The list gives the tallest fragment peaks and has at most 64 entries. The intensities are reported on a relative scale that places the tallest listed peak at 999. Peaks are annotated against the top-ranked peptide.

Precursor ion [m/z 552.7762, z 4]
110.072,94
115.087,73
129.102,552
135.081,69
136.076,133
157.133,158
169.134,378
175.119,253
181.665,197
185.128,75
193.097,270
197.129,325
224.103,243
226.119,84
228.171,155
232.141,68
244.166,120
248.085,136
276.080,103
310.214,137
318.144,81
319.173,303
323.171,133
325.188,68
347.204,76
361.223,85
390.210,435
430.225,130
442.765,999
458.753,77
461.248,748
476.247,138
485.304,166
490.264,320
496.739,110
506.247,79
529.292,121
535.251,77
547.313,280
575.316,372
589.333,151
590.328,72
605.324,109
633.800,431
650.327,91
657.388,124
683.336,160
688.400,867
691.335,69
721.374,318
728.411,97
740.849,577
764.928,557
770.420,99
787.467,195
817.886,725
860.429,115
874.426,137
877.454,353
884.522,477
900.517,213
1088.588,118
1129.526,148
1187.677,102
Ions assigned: 175.119 is y1; 232.141 is y2; 319.173 is y3; 390.210 is y4; 461.248 is y5; 728.411 is y8; 430.225 is b3; 529.292 is b4; 1129.526 is b10; 633.800 is b11²⁺; 683.336 is b12²⁺; 740.849 is b13²⁺; 817.886 is b15²⁺; 874.426 is b16²⁺; 110.072 is H immonium
Putative peptide: RC(+57.02)LVEGADEVHVDPGIAASGR (near certain)
Precursor mass error: +0.2 ppm | Explained intensity: 30% | Measured neutral mass: 2207.076 Da | Cleavage: one end was not made by the enzyme

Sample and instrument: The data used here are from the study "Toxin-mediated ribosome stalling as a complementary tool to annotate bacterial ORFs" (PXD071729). The sample analysed here came from Mycobacterium tuberculosis H37Rv. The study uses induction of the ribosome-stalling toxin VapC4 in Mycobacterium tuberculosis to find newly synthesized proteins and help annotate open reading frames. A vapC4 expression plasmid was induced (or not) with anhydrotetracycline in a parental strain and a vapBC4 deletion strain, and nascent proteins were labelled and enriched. Protease for the digest: trypsin. The experiment used Orbitrap Eclipse as its mass spectrometer.